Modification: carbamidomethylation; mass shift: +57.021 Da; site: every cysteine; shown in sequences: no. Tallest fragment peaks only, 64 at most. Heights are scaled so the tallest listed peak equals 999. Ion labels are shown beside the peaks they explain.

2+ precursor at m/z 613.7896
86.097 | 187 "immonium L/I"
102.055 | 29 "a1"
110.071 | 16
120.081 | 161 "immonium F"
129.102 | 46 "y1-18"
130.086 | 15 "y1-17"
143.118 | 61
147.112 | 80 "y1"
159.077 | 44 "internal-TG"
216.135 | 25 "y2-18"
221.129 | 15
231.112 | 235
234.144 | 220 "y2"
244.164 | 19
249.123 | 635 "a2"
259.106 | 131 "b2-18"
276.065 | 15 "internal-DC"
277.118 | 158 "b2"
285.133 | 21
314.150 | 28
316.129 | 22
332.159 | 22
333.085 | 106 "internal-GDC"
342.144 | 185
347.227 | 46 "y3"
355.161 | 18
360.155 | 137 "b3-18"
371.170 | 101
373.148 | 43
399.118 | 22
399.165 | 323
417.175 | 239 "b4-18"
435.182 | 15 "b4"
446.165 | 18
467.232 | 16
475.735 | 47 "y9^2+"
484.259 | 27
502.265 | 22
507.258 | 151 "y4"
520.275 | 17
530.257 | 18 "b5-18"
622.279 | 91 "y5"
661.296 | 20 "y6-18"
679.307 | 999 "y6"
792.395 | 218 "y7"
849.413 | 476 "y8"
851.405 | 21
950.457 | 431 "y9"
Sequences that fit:
#1 EFTGLGDCISK, 99%
Mods: only the fixed ones
Calculated monoisotopic mass: 1225.5649 Da
Error: -0.2 ppm
Species: Nezara viridula
Precursor neutral mass: 1225.565 Da
Order taken from the database: E1-F2

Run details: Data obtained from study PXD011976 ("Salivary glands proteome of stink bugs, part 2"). This one is from Nezara viridula. Sample details: material: salivary glands; sex and stage: mature female; extract: soluble protein extract, trypsin digest. Digest: trypsin. The mass spectrometer was Q Exactive Plus.